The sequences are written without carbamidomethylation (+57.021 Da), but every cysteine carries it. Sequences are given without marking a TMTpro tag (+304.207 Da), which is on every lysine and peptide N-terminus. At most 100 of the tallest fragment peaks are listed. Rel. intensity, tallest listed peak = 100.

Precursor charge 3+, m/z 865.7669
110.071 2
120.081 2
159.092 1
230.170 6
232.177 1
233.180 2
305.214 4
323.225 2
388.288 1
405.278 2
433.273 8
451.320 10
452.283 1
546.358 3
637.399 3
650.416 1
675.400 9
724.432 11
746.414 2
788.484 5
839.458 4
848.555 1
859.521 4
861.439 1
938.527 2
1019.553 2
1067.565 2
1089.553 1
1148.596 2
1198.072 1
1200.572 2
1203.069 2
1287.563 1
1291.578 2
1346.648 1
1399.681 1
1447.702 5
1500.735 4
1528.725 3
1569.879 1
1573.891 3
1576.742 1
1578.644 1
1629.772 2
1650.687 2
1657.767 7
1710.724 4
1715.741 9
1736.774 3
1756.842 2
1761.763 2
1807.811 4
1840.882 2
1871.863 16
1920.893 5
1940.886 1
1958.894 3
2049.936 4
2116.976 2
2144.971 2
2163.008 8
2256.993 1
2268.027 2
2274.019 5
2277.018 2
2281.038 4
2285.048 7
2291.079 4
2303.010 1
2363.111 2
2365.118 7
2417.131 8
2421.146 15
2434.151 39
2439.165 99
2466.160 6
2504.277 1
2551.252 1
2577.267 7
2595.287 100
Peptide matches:
  QLELACETQEEVDSWK with a sodium ion in place of a proton (+21.982 Da) (unlocalised) (0.90)
Measured neutral mass: 2594.279 Da
Identified fragments:
* 159.09 = Imm-W
* 305.21 = intact tag
* 405.28 = a1+
* 433.27 = b1+
* 451.32 = y1+
* 546.36 = b2+
* 637.40 = y2+
* 675.40 = b3+
* 724.43 = y3+
* 788.48 = b4+
* 839.46 = y4+
* 859.52 = b5+
* 938.53 = y5+
* 1019.55 = b6+
* 1067.57 = y6+
* 1148.60 = b7+
* 1346.65 = y8+
* 1447.70 = y9+
* 1500.74 = a10+
* 1528.73 = b10+
* 1576.74 = y10+
* 1629.77 = a11+
* 1657.77 = b11+
* 1736.77 = y11+
* 1756.84 = b12+
* 1807.81 = y12+
* 1871.86 = b13+
* 1920.89 = y13+
* 1940.89 = b14-H2O+
* 1958.89 = b14+
* 2049.94 = y14+
* 2116.98 = a15+
* 2144.97 = b15+
* 2163.01 = y15+
* 2595.29 = precursor+

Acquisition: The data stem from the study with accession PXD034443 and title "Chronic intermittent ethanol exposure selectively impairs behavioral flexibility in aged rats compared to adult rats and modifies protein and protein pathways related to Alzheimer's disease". organism=Rattus norvegicus. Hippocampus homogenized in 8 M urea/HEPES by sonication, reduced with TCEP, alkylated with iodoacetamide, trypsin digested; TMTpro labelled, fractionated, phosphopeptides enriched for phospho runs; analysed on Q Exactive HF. Peptides were generated by digestion with trypsin. Instrument used: Q Exactive HF.